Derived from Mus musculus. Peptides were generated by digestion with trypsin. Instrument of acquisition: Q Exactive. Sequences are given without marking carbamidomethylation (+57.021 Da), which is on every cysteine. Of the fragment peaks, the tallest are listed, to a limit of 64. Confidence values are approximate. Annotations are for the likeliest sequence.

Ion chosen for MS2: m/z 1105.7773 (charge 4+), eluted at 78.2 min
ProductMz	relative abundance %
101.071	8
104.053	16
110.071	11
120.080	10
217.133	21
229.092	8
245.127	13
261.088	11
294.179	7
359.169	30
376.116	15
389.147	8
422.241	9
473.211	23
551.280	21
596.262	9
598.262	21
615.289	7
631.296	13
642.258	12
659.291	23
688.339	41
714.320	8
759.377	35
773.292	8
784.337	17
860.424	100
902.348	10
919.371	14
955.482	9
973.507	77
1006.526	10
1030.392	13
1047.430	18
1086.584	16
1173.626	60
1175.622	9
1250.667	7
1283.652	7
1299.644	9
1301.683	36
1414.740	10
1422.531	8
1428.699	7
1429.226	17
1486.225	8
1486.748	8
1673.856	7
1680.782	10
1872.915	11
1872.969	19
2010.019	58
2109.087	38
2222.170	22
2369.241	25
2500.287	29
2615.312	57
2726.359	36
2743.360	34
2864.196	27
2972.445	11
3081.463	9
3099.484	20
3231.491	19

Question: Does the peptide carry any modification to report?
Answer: No, there is none to report.

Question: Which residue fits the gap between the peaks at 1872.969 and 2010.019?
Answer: Gap of 137.050 observed, consistent with residue mass 137.059 for histidine (H).

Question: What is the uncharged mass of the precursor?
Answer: (m/z − 1.00728) × 4 = 4419.080 Da.

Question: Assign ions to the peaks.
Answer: 860.424 is y_7, 973.507 is y_8, 1173.626 is y_10, 2010.019 is y_17, 2615.312 is y_22, 688.339 is y_5, 2109.087 is y_18, 1301.683 is y_11, 2726.359 is y_23-NH3, 759.377 is y_6, 2743.360 is y_23, 359.169 is internal PFN, 2500.287 is y_21, 2369.241 is y_20, 659.291 is internal PFNNW, 473.211 is internal PFNN, 2222.170 is y_19, 598.262 is b_6-NH3, 217.133 is internal PF-CO, 551.280 is y_4, 1872.969 is y_16, 784.337 is b_7-NH3, 1086.584 is y_9, 104.053 is immonium M, 376.116 is internal MED, 245.127 is internal PF, 261.088 is internal ME, 110.071 is immonium H, 120.080 is immonium F, 422.241 is y_3, 1299.644 is y_22-NH3++, 1486.225 is y_25++, 229.092 is internal NN, 101.071 is immonium Q, 389.147 is internal MEGA, 294.179 is y_2, 615.289 is b_6

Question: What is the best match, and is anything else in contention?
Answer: {"AAPFNNWMEGAMEDLQDMFIVHSIEEIQSLITAHEQFK": 0.90, "AAPFNNWMEGAMEDLQNMFIVHSIEEIQSLITAHEQFK as its M+1 isotope": 0.05}
More than one peptide fits the precursor and some of the fragments.

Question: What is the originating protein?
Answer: Alpha-actinin-2 (Actn2, Q9JI91), residues 525 to 562.

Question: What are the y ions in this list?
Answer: y2, y3, y4, y5, y6, y7, y8, y9, y10, y11, y16, y17, y18, y19, y20, y21, y22, y23 and y25.

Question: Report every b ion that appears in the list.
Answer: b6.